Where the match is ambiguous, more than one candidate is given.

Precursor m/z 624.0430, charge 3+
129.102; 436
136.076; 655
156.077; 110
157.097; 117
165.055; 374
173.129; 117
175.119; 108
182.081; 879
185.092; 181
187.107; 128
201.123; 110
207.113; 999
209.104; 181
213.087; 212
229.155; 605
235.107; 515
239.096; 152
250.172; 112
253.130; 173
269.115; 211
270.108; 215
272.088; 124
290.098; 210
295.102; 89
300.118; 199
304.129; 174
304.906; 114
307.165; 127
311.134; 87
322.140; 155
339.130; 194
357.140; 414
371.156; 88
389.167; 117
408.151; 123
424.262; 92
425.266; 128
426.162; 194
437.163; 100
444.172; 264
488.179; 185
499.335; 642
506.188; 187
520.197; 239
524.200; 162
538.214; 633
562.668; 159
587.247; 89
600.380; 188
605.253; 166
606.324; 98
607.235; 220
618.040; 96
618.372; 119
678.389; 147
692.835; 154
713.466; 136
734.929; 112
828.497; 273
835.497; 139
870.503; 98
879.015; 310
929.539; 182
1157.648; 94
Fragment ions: 175.119 -> y1; 499.335 -> y4; 250.172 -> y4++; 600.380 -> y5; 713.466 -> y6; 929.539 -> y8; 835.497 -> y14++; 879.015 -> y15++; 201.123 -> b2; 828.497 -> b7; 1157.648 -> b10; 734.929 -> b13++; 870.503 -> y15-NH3++; 173.129 -> a2; 618.040 -> precursor-H2O+++; 618.372 -> precursor-NH3+++
Assignment: ISTLREKLTDLTPKVR
Assignment confidence: 99%
Modified residues: none | Chemical formula: C82H148N24O25 | Calculated mass: 1869.1047 Da | Matched intensity: 20% | From protein: Phosphoenolpyruvate carboxykinase [GTP] (HERILL_LOCUS11345, A0A7R8UZD9) | Precursor neutral mass: 1869.107 Da

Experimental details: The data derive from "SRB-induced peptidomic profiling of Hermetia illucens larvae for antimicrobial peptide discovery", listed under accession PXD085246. Sample from Hermetia illucens. The study looks for antimicrobial peptides that black soldier fly larvae make when challenged with the sulfate-reducing bacterium Desulfovibrio vulgaris. Fifth-instar larvae injected with D. vulgaris were compared with untreated control larvae by peptidomics, and upregulated peptides were screened as antimicrobial candidates. The sample: material: whole larvae; time: fifth-instar larvae, 24 h after challenge; treatment: untreated control; extract: 8 M urea lysate, ultrafiltration filtrate (peptides). No digest: the peptides were measured without adding a protease. Fragmentation: HCD; instrument: Q Exactive HF-X.